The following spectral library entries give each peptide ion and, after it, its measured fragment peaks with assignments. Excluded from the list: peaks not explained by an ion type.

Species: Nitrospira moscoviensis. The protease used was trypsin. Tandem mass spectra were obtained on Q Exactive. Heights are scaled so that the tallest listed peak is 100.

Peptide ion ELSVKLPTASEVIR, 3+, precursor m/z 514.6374
112.087: 8 immonium R-17
131.082: 12 internal AS-28
141.066: 15 internal AS-18
158.093: 9 y(1)-17
159.077: 9 internal AS
159.113: 41 internal SV-28
173.130: 10 internal LS-28
175.120: 87 y(1)
183.114: 9 internal LS-18
185.165: 13 internal VI-28
187.108: 11 internal SV
189.088: 13 internal SE-28
201.125: 9 internal LS
213.160: 13 internal VI
215.139: 100 a(2)
217.082: 20 internal SE
225.124: 13 b(2)-18
228.171: 12 internal VK
242.187: 8 internal KL
243.134: 11 b(2)
271.177: 22 y(2)-17
288.203: 23 y(2)
312.156: 12 b(3)-18
315.202: 9 internal SVK
383.228: 9 internal LPTA
387.272: 66 y(3)
411.223: 14 b(4)-18
428.289: 30 internal LSVK
436.746: 8 y(8)^2
516.316: 35 y(4)
539.320: 10 b(5)-18
603.348: 74 y(5)
652.405: 38 b(6)-18
674.384: 39 y(6)
775.430: 26 y(7)
854.473: 23 y(8)-18
855.464: 13 y(8)-17
872.484: 71 y(8)
Assignment confidence: confident

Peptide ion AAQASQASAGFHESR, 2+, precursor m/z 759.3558
115.086: 21 a(2)
143.081: 37 b(2)
175.119: 23 y(1)
216.097: 15 internal SAG
262.150: 38 y(2)
271.139: 74 b(3)
287.131: 13 internal QAS
342.176: 29 b(4)
391.189: 26 y(3)
411.197: 17 b(5)-18
528.245: 37 y(4)
698.299: 17 b(8)-17
714.343: 65 y(6)-18
715.329: 50 b(8)
732.334: 35 y(6)
803.371: 37 y(7)
890.405: 100 y(8)
961.431: 56 y(9)
1089.482: 47 y(10)
1176.542: 63 y(11)
1247.546: 46 y(12)
Assignment confidence: confident